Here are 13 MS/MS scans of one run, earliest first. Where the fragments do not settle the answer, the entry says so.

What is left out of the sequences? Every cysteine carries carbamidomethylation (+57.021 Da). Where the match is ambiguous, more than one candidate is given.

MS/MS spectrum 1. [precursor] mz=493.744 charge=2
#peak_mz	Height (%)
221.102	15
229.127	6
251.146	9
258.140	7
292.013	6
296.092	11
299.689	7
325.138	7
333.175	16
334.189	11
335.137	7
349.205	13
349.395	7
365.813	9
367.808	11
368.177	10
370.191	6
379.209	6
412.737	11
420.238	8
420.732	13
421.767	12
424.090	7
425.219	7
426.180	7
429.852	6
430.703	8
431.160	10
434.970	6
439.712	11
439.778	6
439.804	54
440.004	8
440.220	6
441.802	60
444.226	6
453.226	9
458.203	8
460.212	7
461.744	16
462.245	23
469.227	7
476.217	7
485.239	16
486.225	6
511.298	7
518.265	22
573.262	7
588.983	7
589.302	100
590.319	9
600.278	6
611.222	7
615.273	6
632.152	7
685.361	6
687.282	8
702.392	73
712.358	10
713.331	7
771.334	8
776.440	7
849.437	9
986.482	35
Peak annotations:
221.102 b2-64
229.127 y2-17
334.189 b3-64
370.191 a3
461.744 parent-64^2+
469.227 b4
485.239 parent-17^2+
518.265 y5
589.302 y6
685.361 y7-17
702.392 y7
986.482 parent
Peptide: M[Oxidation]HIANGTAR (0.90)
Modified residues: oxidation on M1
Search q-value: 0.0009
Protein match: TspO protein (CCNA_03369, A0A0H3CEQ4)
Location: 1-9
Taxon: Caulobacter vibrioides

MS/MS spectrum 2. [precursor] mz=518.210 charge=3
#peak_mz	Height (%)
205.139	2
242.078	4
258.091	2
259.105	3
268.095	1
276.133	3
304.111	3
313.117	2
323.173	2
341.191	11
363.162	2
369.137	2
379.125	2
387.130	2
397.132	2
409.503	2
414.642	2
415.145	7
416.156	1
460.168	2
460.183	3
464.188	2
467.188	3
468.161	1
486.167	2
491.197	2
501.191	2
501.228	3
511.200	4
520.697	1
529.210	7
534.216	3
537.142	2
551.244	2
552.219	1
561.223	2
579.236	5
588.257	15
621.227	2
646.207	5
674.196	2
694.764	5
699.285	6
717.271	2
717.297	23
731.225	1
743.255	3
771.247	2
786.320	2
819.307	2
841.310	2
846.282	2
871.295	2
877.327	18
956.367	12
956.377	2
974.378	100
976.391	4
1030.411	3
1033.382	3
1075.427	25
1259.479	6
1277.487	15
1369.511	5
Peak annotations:
258.091 internal-PC
259.105 b2-17
276.133 b2
304.111 internal-SDT
341.191 y3
363.162 b3
387.130 internal-PCE
460.183 b4-18
501.228 y4
529.210 y9-18^2+
537.142 internal-CESC
551.244 a5
561.223 b5-18
579.236 b5
588.257 y5
699.285 y6-18
717.297 y6
771.247 internal-PCESCH
877.327 y7
956.367 y8-18
974.378 y8
1075.427 y9
1259.479 y11-18
1277.487 y11
Peptide: FQSDTPCESCHGK (0.99)
Modified residues: only the fixed ones
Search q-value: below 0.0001
Protein match: UvrABC system protein A (uvrA, A0A0H3CB72)
Location: 408-420
Taxon: Caulobacter vibrioides

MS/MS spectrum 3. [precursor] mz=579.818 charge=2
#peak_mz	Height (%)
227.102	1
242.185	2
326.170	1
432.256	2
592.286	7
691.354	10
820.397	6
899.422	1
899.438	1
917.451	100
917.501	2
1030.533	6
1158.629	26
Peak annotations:
227.102 internal-PE
242.185 b2
326.170 internal-PEV
432.256 y4
592.286 y5
691.354 y6
820.397 y7
899.438 y8-18
917.451 y8
1030.533 y9
1158.629 parent
Peptide: KIPEVCGSLR (0.99)
Modified residues: only the fixed ones
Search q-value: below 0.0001
Protein match: Glutamine synthetase (glnA, A0A0H3C9D7)
Location: 407-416
Taxon: Caulobacter vibrioides

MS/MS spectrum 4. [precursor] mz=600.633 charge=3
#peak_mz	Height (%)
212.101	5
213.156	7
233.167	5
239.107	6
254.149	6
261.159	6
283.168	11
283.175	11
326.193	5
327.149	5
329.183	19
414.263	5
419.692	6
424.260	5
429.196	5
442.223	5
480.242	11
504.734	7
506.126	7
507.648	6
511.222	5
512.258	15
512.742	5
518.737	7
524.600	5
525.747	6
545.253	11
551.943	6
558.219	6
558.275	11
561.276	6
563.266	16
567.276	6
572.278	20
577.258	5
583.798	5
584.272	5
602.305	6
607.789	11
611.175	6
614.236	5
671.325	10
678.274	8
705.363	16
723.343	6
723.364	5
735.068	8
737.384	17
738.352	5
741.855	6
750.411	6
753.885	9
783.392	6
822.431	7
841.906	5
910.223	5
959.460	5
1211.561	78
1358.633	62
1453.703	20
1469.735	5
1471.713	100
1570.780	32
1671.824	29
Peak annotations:
212.101 b3-18
233.167 internal-LF-28
261.159 internal-LF
329.183 b4
424.260 b5-18
512.258 y4
1211.561 y10
1358.633 y11
1453.703 y12-18
1471.713 y12
1570.780 y13
1671.824 y14
Peptide: GATVLFSTHVM[Oxidation]QHAER (0.90)
Modified residues: oxidation on M11
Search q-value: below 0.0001
Protein match: ABC transporter ATP-binding protein (CCNA_03408, A0A0H3CC83)
Location: 182-197
Taxon: Caulobacter vibrioides

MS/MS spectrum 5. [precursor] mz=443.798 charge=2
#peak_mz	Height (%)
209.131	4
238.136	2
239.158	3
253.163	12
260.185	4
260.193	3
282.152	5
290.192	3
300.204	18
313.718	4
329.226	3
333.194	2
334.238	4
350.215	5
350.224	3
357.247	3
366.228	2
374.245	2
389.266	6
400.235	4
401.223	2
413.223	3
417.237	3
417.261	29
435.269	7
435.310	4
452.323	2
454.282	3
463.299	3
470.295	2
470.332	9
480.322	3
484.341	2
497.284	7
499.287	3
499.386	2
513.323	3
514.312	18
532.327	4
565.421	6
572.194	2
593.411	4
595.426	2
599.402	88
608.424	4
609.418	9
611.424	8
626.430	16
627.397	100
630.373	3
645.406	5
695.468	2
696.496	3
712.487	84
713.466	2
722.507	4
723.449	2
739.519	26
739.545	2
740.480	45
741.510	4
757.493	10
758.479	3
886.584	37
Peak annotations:
260.193 y2
313.718 y5^2+
389.266 a3
400.235 b3-17
417.261 b3
452.323 y4-18
470.332 y4
497.284 b4-17
514.312 b4
599.402 a5
609.418 y5-17
626.430 y5
627.397 b5
712.487 a6
722.507 y6-17
723.449 b6-17
739.519 y6
740.480 b6
886.584 parent
Peptide: FLRPLLK (0.99)
Modified residues: none
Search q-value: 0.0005
Protein match: Alpha2 macroglobulin domain-containing extracellular protein (CCNA_03686, A0A0H3CDR9)
Location: 391-397
Taxon: Caulobacter vibrioides

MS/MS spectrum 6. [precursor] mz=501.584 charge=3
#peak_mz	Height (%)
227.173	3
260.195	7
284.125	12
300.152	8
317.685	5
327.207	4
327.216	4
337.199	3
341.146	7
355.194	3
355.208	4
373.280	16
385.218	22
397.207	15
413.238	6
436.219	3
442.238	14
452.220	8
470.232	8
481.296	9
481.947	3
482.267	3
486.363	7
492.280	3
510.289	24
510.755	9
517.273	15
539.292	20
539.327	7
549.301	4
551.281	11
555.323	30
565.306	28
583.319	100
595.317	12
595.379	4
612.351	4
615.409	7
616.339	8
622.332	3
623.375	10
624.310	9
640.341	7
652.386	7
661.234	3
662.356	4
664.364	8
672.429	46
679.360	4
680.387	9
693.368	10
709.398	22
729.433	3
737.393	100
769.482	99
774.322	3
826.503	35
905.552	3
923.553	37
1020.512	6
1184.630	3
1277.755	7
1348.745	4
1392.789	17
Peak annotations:
337.199 a3
385.218 y3-18
517.273 y4
616.339 y5
729.433 y6
774.322 b6
Peptide: INHM[Oxidation]FDLVNEVR (0.90)
Modified residues: oxidation on M4
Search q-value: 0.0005
Protein match: NAD(P)H:FMN oxidoreductase family protein (CCNA_01516, A0A0H3C7J6)
Location: 89-100
Taxon: Caulobacter vibrioides

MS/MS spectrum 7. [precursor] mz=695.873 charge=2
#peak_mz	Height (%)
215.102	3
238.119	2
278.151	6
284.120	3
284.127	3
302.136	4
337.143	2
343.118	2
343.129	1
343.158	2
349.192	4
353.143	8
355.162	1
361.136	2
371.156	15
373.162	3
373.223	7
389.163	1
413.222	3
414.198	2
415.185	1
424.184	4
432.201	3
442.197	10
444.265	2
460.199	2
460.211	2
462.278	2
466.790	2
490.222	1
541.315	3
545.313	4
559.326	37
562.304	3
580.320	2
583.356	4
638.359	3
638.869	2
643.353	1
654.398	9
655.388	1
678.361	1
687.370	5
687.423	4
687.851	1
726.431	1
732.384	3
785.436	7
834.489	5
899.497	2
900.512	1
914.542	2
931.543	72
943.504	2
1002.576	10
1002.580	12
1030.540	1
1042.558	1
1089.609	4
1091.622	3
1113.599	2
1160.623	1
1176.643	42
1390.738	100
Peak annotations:
215.102 b2
278.151 y2
284.127 b3-18
302.136 b3
343.158 internal-SSAP
349.192 y3
371.156 b4-18
373.223 internal-PFK
389.163 b4
413.222 internal-PLAM
442.197 b5-18
444.265 y4-18
460.199 b5
462.278 y4
545.313 y10^2+
559.326 y5
580.320 y11-17^2+
583.356 internal-PFKPL
638.359 y12^2+
654.398 internal-PFKPLA
687.370 parent-17^2+
687.423 y6
834.489 y7
931.543 y8
1002.580 y9
1042.558 b10
1089.609 y10
1113.599 b11
1176.643 y11
1390.738 parent
Peptide: DVSSAPFKPLAMK (0.99)
Modified residues: none
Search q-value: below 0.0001
Protein match: Feruloyl-CoA synthetase (CCNA_03446, A0A0H3CBL8)
Location: 12-24
Taxon: Caulobacter vibrioides

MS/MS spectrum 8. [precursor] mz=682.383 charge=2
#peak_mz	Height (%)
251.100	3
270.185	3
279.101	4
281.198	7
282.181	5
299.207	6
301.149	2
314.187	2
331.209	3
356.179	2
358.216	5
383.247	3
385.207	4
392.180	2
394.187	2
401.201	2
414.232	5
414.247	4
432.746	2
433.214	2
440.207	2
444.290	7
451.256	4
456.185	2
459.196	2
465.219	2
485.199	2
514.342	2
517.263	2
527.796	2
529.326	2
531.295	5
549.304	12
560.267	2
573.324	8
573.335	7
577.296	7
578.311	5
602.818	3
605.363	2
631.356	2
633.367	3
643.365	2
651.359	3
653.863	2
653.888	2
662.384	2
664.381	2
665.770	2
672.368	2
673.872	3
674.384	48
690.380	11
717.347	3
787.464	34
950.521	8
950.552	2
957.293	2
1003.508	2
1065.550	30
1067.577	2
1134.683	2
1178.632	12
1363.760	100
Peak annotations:
281.198 b3-18
282.181 b3-17
299.207 b3
314.187 y3-17
331.209 y3
392.180 internal-LDY
401.201 internal-TELG
414.232 b4
444.290 y4
549.304 a5
560.267 b5-17
573.335 y5
577.296 b5
653.863 y11^2+
662.384 a6
672.368 b6-18
673.872 parent-17^2+
674.384 y6
690.380 b6
787.464 y7
950.521 y8
1065.550 y9
1178.632 y10
1363.760 parent
Peptide: GKLDYLTELGVR (0.99)
Modified residues: none
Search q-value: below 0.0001
Protein match: Amylosucrase SucB (CCNA_01193, A0A0H3C6Q6)
Location: 100-111
Taxon: Caulobacter vibrioides

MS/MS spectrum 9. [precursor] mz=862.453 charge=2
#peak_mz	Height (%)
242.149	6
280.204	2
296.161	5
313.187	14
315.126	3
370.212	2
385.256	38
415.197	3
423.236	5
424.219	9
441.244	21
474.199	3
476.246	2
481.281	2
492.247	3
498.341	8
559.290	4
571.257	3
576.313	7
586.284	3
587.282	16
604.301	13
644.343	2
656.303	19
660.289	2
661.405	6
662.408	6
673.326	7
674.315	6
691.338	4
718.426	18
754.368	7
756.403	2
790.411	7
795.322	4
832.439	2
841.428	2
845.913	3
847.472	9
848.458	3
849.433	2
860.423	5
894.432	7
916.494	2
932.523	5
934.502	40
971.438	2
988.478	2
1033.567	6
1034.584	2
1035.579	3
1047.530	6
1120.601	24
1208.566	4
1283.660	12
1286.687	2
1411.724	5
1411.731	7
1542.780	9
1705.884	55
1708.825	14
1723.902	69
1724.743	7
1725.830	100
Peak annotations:
242.149 internal-LQ
296.161 b3-17
313.187 b3
385.256 y3
423.236 b4-18
424.219 b4-17
441.244 b4
492.247 internal-LQYS
498.341 y4
587.282 b5-17
661.405 y5
673.326 b6-18
674.315 b6-17
691.338 b6
718.426 y6
790.411 b7
847.472 y7
860.423 b8-17
916.494 y8-18
934.502 y8
988.478 b9-18
1033.567 y9
1120.601 y10
1208.566 b11-18
1283.660 y11
1411.724 y12
1723.902 parent
Peptide: QALQYSVSEGYLPLR (0.99)
Modified residues: none
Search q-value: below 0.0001
Protein match: Aminotransferase class I family protein (CCNA_02244, A0A0H3C9C3)
Location: 85-99
Taxon: Caulobacter vibrioides

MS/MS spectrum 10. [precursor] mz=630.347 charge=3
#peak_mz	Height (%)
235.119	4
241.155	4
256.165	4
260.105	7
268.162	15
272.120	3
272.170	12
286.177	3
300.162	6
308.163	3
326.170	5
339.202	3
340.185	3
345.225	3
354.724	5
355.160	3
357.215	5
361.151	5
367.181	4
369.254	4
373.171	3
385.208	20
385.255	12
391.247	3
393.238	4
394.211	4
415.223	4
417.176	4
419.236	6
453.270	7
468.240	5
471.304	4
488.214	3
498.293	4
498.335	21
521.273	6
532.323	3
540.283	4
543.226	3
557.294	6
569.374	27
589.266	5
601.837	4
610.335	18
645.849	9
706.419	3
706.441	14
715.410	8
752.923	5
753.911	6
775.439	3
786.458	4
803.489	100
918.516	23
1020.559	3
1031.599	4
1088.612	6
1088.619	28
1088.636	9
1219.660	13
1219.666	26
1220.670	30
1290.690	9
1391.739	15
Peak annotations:
235.119 internal-PH
256.165 b3
260.105 internal-AMG
272.170 y2
286.177 internal-ITA
326.170 internal-IDP
357.215 a4
361.151 internal-TAMG
385.208 b4
385.255 y3
498.293 b5
498.335 y4
532.323 internal-PHALL
569.374 y5
610.335 y11^2+
645.849 y12^2+
706.441 y6
752.923 y14^2+
786.458 y7-17
803.489 y7
918.516 y8
1031.599 y9
1088.619 y10
1219.660 y11
1290.690 y12
1391.739 y13
Peptide: LAAEITAMGIDPHALLPR (0.99)
Modified residues: none
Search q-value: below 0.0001
Protein match: Polar localization protein TipN (tipN, A0A0H3C899)
Location: 771-788
Taxon: Caulobacter vibrioides

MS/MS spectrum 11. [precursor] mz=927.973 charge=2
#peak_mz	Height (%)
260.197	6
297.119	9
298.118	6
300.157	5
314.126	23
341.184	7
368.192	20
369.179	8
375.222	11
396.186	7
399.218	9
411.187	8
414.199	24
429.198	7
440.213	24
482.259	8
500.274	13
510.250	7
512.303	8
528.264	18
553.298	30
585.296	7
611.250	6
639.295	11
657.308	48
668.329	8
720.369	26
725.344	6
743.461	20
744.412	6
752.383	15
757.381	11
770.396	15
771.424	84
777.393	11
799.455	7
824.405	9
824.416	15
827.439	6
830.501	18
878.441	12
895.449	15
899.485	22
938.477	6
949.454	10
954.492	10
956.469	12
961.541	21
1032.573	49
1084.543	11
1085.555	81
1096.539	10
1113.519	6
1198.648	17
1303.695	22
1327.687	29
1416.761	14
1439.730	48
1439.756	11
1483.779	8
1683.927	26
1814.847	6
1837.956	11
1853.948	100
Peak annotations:
260.197 y2
300.157 internal-ELG
375.222 y3
411.187 b4-18
429.198 b4
500.274 a5
510.250 b5-18
528.264 b5
639.295 b6-18
657.308 b6
752.383 b7-18
770.396 b7
771.424 y7
899.485 y8
956.469 b8
1084.543 b9
1085.555 y9
1198.648 y10
1327.687 y11
1483.779 y13
Peptide: EELGVEIWQPEGIDLK (0.99)
Modified residues: none
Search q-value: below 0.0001
Protein match: Protein FlbA (flbA, P21296)
Location: 496-511
Taxon: Caulobacter vibrioides
Probable co-eluting peptide: GDPVAIDGVAMSPATLLTK/2 at m/z 928.49, with b4 369.179, b5 440.213, b6 553.298, b7 668.329, b8 725.344, y7 743.461, b9 824.416, y8 830.501, b10 895.449, y9 961.541, y10 1032.573, b12 1113.519, y13 1303.695, y17 1683.927

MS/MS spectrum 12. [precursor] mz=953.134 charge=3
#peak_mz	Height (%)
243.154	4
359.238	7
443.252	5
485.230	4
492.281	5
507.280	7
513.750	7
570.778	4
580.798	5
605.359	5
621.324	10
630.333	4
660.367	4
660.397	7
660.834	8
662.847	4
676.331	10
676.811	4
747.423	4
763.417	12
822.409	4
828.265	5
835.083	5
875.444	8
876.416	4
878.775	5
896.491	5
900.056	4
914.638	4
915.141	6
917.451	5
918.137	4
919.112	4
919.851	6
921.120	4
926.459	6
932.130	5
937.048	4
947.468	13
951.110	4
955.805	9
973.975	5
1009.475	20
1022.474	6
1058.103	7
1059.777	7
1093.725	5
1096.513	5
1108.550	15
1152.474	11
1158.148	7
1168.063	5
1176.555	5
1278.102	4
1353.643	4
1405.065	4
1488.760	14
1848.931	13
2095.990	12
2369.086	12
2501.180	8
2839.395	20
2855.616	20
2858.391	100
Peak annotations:
359.238 y3
513.750 b10-18^2+
621.324 b12-17^2+
676.331 y12^2+
763.417 y7
875.444 b16^2+
947.468 parent-17^3+
973.975 b18-17^2+
1009.475 y9
1108.550 y10
1168.063 b22-17^2+
1176.555 b22^2+
1488.760 b14-18
1848.931 b17
Peptide: LKEAQNSAAMLTTFNEVDMSAVM[Oxidation]ALR (0.30); LKEAQNSAAMLTTFNEVDM[Oxidation]SAVMALR (0.25); none of these (0.45)

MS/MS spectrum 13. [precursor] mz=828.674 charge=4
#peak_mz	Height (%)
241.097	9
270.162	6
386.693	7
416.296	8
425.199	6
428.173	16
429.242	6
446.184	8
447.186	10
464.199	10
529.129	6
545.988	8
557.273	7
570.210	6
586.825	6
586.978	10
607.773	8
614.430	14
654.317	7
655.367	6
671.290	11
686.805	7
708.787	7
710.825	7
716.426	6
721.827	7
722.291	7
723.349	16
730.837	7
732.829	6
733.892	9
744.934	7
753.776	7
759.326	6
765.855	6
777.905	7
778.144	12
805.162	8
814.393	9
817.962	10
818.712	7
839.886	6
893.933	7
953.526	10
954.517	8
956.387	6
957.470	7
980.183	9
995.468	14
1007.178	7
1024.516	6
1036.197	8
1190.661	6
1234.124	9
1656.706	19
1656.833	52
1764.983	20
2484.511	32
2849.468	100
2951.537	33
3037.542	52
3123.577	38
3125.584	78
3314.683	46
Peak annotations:
416.296 y3
446.184 b5-18
464.199 b5
586.825 y10-17^2+
614.430 y5
730.837 b15-17^2+
765.855 b16-18^2+
817.962 y14^2+
953.526 y17^2+
3123.577 y29
Peptide: STSSTPSAKPMAEMAAEFGLKPAEYDVVLKR (0.60); none of these (0.40)

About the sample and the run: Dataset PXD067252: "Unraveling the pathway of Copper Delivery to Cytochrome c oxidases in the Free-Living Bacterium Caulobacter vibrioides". The origin of the sample is Caulobacter vibrioides NA1000. The sample: strain: NA1000; material: whole cells. Digestion: trypsin. What were the spectra measured on? timsTOF Pro.